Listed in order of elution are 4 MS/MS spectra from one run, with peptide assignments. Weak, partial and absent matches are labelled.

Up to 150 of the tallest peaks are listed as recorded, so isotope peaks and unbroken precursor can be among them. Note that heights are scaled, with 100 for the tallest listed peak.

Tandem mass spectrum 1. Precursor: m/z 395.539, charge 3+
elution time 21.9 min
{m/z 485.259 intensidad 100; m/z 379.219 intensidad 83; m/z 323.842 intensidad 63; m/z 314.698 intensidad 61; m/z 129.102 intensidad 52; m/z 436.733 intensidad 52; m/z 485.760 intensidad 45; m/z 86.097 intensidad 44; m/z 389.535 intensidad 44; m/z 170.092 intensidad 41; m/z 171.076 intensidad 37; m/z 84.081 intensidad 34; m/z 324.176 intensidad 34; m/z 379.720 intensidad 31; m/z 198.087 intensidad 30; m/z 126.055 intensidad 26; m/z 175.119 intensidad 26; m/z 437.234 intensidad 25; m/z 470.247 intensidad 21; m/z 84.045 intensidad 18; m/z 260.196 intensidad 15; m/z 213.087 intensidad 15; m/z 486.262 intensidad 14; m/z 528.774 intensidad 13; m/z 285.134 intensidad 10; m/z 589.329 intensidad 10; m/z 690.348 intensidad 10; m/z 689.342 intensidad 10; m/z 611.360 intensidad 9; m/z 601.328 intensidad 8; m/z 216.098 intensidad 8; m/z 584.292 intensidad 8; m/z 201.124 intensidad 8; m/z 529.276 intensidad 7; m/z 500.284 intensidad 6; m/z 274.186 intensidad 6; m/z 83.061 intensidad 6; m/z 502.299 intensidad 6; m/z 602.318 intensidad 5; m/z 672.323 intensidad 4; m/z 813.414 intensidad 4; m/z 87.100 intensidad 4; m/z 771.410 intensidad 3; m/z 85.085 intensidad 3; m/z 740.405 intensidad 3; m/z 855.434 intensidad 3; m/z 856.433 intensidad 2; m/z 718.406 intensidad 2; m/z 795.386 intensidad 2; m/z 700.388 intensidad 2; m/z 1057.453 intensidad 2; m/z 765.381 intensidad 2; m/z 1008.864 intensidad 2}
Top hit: QSPDEPLRSR (prob. 0.99)
Modified residues: none
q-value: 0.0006
Peak identities: 84.05 = immonium E-H2O, 86.10 = immonium L/I, 87.10 = immonium L/I isotope, 175.12 = y1, 198.09 = b2-H2O, 213.09 = int PD, 216.10 = b2, 314.70 = y5^2+, 323.84 = y8^3+, 324.18 = y8^3+ isotope, 379.22 = y6^2+, 379.72 = y6^2+ isotope, 389.54 = parent-H2O^3+, 436.73 = y7^2+, 437.23 = y7^2+ isotope, 485.26 = y8^2+, 485.76 = y8^2+ isotope, 486.26 = y8^2+ 2nd isotope, 528.77 = y9^2+, 529.28 = y9^2+ isotope, 611.36 = y5-NH3, 740.41 = y6-NH3, 855.43 = y7-NH3, 856.43 = y7-NH3 isotope

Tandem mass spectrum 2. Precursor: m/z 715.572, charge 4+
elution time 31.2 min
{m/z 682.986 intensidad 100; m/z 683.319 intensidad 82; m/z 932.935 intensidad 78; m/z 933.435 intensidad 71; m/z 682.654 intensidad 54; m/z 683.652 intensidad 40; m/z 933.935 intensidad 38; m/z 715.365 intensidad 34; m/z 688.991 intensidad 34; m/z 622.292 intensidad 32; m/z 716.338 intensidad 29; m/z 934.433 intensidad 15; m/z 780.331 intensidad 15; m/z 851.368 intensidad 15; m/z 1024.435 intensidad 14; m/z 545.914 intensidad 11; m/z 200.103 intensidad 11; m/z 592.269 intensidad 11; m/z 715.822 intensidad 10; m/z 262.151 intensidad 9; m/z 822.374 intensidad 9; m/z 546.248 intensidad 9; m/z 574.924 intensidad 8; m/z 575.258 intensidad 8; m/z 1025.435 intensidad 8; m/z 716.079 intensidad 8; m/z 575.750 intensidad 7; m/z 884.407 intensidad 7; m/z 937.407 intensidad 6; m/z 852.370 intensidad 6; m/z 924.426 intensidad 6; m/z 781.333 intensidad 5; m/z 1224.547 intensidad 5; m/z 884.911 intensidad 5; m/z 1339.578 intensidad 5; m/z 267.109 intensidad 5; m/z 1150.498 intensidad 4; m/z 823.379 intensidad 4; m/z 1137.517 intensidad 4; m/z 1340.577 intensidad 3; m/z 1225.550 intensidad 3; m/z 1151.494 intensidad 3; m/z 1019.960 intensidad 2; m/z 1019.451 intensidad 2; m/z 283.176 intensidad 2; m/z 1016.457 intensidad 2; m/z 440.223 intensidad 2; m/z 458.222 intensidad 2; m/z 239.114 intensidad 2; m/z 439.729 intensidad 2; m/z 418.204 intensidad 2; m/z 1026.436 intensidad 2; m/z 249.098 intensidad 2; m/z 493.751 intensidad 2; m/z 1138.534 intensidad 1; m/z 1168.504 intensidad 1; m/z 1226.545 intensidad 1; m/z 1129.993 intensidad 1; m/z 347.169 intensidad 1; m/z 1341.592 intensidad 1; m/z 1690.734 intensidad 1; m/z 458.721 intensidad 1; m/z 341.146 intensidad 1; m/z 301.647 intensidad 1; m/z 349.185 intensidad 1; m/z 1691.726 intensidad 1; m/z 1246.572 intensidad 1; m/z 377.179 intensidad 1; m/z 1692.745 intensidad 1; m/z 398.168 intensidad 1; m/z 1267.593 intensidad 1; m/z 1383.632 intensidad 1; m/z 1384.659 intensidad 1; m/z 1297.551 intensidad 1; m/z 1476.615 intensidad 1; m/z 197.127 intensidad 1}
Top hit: HETYRGNASPGAAAHDSISDYGPQDSR (prob. 0.90)
Modified residues: none
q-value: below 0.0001
Peak identities: 239.11 = a2, 249.10 = b2-H2O, 262.15 = y2, 267.11 = b2, 301.65 = y5^2+, 377.18 = y3, 545.91 = b16^3+, 546.25 = b16^3+ isotope, 574.92 = b17^3+, 575.26 = b17^3+ isotope, 822.37 = y7, 823.38 = y7 isotope, 937.41 = y8, 1016.46 = b9, 1019.45 = b20^2+, 1019.96 = b20^2+ isotope, 1024.44 = y9, 1025.44 = y9 isotope, 1026.44 = y9 2nd isotope, 1137.52 = y10, 1224.55 = y11, 1225.55 = y11 isotope, 1226.55 = y11 2nd isotope, 1246.57 = y24^2+, 1339.58 = y12, 1340.58 = y12 isotope, 1383.63 = b14

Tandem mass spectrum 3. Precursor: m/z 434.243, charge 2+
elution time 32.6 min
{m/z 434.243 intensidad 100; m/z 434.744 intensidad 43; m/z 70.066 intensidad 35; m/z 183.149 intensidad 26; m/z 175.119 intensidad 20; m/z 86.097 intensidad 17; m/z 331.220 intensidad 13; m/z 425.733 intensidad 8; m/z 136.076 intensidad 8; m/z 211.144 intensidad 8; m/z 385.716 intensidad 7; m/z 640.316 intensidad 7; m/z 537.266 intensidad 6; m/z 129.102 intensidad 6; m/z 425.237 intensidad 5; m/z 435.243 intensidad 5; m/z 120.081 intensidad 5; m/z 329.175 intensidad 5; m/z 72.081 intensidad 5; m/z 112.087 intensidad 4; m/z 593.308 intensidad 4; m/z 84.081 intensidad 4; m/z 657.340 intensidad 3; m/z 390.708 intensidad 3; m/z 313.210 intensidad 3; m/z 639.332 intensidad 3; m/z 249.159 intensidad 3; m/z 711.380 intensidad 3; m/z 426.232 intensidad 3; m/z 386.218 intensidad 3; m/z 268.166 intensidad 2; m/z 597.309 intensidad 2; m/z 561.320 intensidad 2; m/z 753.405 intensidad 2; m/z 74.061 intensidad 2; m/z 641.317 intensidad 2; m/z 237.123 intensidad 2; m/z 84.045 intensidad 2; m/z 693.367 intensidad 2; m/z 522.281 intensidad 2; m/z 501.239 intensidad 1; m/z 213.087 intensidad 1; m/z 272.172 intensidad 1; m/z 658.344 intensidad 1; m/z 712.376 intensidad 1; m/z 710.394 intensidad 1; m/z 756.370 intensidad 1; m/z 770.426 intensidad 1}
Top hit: no peptide assigned

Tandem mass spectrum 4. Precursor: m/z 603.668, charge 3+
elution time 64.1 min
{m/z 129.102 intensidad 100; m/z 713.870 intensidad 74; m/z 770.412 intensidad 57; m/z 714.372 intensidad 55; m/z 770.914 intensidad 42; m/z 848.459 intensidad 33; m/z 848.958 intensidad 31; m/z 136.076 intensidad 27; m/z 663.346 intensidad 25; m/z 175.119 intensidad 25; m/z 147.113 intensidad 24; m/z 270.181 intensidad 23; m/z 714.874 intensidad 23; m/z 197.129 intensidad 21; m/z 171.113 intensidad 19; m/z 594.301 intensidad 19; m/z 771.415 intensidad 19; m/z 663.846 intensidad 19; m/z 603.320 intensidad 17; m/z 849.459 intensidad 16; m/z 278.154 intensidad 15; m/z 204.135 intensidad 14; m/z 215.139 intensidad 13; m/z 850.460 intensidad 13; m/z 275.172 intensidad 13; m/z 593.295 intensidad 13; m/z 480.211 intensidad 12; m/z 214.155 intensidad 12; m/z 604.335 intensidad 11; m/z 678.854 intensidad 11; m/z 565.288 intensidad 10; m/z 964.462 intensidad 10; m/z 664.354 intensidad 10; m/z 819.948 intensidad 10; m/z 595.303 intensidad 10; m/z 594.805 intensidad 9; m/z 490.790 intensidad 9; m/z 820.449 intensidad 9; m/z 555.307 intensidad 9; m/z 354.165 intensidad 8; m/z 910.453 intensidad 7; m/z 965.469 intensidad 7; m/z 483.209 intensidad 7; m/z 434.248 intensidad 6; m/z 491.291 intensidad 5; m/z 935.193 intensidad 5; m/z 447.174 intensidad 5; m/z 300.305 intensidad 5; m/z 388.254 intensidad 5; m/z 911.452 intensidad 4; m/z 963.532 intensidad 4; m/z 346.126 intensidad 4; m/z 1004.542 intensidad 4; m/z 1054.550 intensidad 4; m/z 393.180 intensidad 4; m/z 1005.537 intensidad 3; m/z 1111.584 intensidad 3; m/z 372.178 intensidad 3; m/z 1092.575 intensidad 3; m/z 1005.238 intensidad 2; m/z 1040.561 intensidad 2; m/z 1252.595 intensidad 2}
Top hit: LGVITSEELPLYYRR (prob. 0.99)
Modified residues: none
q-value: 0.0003
Peak identities: 136.08 = immonium Y, 171.11 = b2, 175.12 = y1, 197.13 = int IT-H2O, 215.14 = int IT, 270.18 = b3, 346.13 = int SEE, 354.17 = int EEL-H2O, 372.18 = int EEL, 434.25 = y6^2+, 447.17 = int TSEE, 490.79 = y7^2+, 491.29 = y7^2+ isotope, 555.31 = y8^2+, 663.35 = y10^2+, 663.85 = y10^2+ isotope, 713.87 = y11^2+, 714.37 = y11^2+ isotope, 714.87 = y11^2+ 2nd isotope, 770.41 = y12^2+, 770.91 = y12^2+ isotope, 771.42 = y12^2+ 2nd isotope, 819.95 = y13^2+, 820.45 = y13^2+ isotope, 848.46 = y14^2+, 848.96 = y14^2+ isotope, 849.46 = y14^2+ 2nd isotope, 1092.58 = y8-NH3

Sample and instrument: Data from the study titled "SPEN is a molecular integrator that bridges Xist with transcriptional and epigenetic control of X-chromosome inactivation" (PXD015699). Source organism: Mus musculus. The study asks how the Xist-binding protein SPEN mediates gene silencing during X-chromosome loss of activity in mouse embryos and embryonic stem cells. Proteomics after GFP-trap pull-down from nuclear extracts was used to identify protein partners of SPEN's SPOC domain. Sample conditions: material: nuclear extract; extract: GFP-trap immunoprecipitate. Enzyme: trypsin. The measurements used Q Exactive HF-X as the mass spectrometer and HCD for fragmentation.